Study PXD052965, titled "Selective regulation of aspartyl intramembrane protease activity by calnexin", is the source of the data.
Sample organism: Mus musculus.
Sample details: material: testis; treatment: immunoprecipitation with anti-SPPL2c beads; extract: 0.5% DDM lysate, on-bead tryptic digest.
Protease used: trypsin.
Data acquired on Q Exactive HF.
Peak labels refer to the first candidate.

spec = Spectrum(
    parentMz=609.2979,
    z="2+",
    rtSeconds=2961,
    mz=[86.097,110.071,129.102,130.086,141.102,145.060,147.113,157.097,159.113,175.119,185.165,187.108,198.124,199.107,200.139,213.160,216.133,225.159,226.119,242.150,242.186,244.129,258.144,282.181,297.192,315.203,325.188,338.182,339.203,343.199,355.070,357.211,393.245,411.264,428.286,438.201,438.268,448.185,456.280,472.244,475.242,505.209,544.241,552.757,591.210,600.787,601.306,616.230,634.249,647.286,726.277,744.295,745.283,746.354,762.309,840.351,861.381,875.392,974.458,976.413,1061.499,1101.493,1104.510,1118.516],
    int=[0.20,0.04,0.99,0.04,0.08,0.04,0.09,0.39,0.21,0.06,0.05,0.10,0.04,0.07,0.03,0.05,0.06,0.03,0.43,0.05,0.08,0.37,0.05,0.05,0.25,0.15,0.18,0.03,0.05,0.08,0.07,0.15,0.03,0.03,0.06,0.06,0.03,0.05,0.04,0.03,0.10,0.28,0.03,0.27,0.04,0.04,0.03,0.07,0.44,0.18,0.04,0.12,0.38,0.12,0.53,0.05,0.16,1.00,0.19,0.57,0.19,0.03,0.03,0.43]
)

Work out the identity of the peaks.
y1	175.119
y3	475.242
y5	647.286
y6	746.354
y7	861.381
y8	976.413
y9	1104.510
y9^2	552.757
b2	242.186
b3	357.211
b4	472.244
y9-17^2	544.241
b2-17	225.159
b3-18	339.203
precursor-17^2	600.787
imm. L/I	86.097

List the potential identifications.
1) IKDDVGDNWR - 0.99

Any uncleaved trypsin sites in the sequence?
1 missed, following K2.